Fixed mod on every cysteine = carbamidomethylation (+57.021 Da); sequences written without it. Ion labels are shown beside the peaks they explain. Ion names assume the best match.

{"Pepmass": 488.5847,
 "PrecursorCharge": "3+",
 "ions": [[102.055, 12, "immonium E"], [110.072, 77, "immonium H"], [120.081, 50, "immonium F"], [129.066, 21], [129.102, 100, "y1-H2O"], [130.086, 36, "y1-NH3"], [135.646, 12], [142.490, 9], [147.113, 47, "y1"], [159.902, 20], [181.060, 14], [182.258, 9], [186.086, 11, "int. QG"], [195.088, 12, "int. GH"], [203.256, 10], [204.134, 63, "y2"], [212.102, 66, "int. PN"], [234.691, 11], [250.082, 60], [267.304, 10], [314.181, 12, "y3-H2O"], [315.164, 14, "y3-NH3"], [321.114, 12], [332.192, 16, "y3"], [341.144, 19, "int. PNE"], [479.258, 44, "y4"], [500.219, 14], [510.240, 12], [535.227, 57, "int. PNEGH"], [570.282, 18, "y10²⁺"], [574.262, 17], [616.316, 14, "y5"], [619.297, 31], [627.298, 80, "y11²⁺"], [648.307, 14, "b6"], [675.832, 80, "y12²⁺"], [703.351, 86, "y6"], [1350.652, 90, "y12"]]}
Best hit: IPNEGHISHFQGK, probability 0.99
Modifications: none
Precursor error: +0.4 ppm
Share of listed intensity explained: 80%
Backbone bonds with an ion: 10 of 12
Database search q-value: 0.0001
Source protein: Neural cell adhesion molecule L1-like protein (CHL1, O00533)
Residues: 94-106
Neutral mass: 1462.732 Da
Residues whose order the peaks leave open: E4-H6

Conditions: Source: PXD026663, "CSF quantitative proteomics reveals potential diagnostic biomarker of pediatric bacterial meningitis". The sample was prepared from Homo sapiens. Conditions of this sample: material: cerebrospinal fluid. Proteins were cut into peptides with trypsin. Spectra from Q Exactive. Multiply charged fragments may be listed at their singly charged m/z, since the data were charge-deconvoluted.